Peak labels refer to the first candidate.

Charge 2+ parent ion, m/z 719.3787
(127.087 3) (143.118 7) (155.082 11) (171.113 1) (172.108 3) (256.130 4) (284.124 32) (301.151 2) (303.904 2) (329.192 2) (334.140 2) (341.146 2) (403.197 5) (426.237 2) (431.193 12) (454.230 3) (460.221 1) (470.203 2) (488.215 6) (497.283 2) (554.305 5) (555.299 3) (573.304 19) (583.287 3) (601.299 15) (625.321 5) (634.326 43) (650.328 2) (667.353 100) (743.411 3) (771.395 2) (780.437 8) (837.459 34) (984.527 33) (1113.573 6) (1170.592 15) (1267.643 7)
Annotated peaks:
- y3 +GPR, 329.192
- y5 +PA, 497.283
- y6 +G, 554.305
- y7 +P(+15.99), 667.353
- y8 +L, 780.437
- y9 +G, 837.459
- y10 +F, 984.527
- y11 +E, 1113.573
- y12 +G, 1170.592
- y13 +P, 1267.643
- y13(2+), 634.326
- b2 +GL, 171.113
- b5 +PGE, 454.230
- b6 +F, 601.299
- y7-NH3, 650.328
- y13-H2O(2+), 625.321
- b6-H2O, 583.287
- a2, 143.118
- a5, 426.237
- a6, 573.304
- internal-PG-CO, 127.087
- internal-PG, 155.082
- internal-PGE, 284.124
- internal-GEF, 334.140
- internal-PGEF, 431.193
- internal-PGEFG, 488.215
Call: GLPGEFGLP(+15.99)GPAGPR, probable, 90%
Modifications: oxidation on P9; Chemical formula: C65H100N18O19; Backbone bonds with an ion: 10 of 14; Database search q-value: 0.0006; From protein: Collagen alpha-2(I) chain (Col1a2, Q01149); Location: 580-594; Taxon: Mus musculus; Neutral mass: 1436.743 Da; Order not fixed by the main ion series: G1-L2, P11-A12, G13-R15

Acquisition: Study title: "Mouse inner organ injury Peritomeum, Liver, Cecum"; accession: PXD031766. Sample organism: Mus musculus. Sample details: strain: C57BL/6J; genotype: wild type; material: peritoneum; site: distant wound; treatment: surface matrix labeling with NHS-biotin and distant injury; time: 24 hours post injury; extract: streptavidin pulldown of biotin-labeled matrix. Proteins were cut into peptides with trypsin. MS instrument: Q Exactive HF | fragmentation: HCD.